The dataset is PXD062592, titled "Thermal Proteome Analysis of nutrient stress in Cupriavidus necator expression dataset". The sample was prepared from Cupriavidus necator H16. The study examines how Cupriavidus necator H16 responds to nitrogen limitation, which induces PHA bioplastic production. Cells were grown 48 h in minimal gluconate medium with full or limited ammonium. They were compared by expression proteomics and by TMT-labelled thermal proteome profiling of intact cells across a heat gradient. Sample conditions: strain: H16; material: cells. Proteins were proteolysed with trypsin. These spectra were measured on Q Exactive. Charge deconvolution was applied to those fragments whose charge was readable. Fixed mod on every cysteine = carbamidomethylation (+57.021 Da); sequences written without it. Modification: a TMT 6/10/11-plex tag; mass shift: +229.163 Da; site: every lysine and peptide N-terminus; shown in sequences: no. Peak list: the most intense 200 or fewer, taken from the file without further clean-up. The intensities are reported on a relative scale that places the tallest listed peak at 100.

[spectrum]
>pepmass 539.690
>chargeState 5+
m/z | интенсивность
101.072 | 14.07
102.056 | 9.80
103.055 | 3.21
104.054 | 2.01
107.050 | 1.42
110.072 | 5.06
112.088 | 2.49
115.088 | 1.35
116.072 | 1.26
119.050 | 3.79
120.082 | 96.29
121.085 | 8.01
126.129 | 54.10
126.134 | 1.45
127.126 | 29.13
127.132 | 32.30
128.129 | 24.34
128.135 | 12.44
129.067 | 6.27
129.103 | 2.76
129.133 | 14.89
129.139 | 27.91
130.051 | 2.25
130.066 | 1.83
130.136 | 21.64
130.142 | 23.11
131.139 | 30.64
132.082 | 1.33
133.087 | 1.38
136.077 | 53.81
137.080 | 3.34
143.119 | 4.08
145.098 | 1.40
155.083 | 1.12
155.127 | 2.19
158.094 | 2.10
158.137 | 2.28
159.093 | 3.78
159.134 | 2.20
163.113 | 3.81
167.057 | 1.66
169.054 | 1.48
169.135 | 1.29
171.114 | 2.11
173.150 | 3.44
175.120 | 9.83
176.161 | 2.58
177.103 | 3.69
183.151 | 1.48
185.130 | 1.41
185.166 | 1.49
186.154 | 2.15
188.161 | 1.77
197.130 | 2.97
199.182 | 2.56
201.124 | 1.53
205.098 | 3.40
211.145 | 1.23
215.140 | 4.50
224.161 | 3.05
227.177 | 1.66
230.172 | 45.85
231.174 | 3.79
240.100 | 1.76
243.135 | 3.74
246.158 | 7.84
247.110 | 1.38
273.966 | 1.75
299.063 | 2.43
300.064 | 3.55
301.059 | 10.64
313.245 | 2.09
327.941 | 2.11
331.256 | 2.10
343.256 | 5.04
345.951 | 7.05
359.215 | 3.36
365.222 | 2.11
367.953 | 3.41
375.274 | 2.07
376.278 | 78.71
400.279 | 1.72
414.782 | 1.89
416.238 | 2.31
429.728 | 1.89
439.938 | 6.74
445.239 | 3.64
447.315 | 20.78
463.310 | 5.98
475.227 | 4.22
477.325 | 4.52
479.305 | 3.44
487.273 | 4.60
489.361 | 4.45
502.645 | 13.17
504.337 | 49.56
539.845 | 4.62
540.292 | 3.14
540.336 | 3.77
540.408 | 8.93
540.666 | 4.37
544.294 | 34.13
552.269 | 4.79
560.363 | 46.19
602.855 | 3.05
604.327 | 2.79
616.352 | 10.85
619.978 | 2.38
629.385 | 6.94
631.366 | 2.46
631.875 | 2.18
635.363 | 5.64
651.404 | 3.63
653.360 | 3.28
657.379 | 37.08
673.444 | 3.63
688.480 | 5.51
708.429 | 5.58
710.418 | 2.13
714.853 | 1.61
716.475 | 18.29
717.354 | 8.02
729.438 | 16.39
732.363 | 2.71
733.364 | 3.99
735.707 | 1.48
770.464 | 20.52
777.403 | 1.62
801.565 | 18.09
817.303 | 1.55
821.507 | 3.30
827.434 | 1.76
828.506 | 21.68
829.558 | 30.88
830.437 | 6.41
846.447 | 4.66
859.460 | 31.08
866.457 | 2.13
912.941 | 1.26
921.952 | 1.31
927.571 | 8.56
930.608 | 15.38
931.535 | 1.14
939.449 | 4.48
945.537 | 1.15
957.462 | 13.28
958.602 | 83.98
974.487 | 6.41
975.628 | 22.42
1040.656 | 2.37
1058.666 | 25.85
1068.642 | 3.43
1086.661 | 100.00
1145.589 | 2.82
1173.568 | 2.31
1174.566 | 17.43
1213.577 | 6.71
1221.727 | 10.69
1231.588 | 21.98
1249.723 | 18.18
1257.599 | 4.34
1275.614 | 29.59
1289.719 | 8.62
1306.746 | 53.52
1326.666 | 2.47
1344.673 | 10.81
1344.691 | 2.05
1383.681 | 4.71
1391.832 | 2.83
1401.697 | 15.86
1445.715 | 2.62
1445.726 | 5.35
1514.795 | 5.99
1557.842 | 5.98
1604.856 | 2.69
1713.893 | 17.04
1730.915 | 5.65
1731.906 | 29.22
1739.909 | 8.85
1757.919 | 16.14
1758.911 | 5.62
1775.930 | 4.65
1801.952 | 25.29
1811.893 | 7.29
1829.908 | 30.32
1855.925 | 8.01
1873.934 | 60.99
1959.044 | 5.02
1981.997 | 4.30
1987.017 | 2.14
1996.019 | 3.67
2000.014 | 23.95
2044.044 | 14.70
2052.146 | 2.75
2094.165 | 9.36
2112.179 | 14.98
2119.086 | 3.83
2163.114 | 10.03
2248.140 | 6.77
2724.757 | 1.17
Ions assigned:
- 101.072: imm. Q
- 102.056: imm. E
- 120.082: imm. F
- 121.085: imm. F M+1
- 126.129: reporter ion
- 126.134: reporter ion
- 127.126: reporter ion
- 127.132: reporter ion
- 128.129: reporter ion
- 128.135: reporter ion
- 129.067: int. GA
- 129.133: reporter ion
- 129.139: reporter ion
- 130.136: reporter ion
- 130.142: reporter ion
- 131.139: reporter ion
- 136.077: imm. Y
- 137.080: imm. Y M+1
- 143.119: int. GL-CO
- 171.114: int. GL
- 177.103: int. GF-CO
- 197.130: int. LT-H2O
- 205.098: int. GF
- 215.140: int. LT
- 224.161: y2++
- 230.172: whole tag
- 231.174: whole tag M+1
- 243.135: int. IE
- 359.215: b1
- 376.278: y1
- 447.315: y2
- 504.337: y3
- 552.269: y8++
- 651.404: y4
- 688.480: a2
- 708.429: y5
- 710.418: b8++
- 714.853: y12-NH3++
- 716.475: b2
- 801.565: a3
- 821.507: y6
- 829.558: b3
- 930.608: a4
- 957.462: y7-NH3
- 958.602: b4
- 974.487: y7
- 1058.666: a5
- 1068.642: b5-H2O
- 1086.661: b5
- 1174.566: y9
- 1221.727: a6
- 1249.723: b6
- 1257.599: y10-H2O
- 1275.614: y10
- 1289.719: b7-NH3
- 1306.746: b7
- 1445.726: y12
- 1855.925: b12-H2O
- 1873.934: b12
- 1987.017: b13
- 2044.044: b14
- 2248.140: b16
Top hit: EKIEQYGLTAEDLGFGAK with a calcium ion in place of two protons (+37.947 Da) (unlocalised)
Confidence: probable, 90%
Source protein: H-NS histone family protein (H16_B0227, Q0K4P6)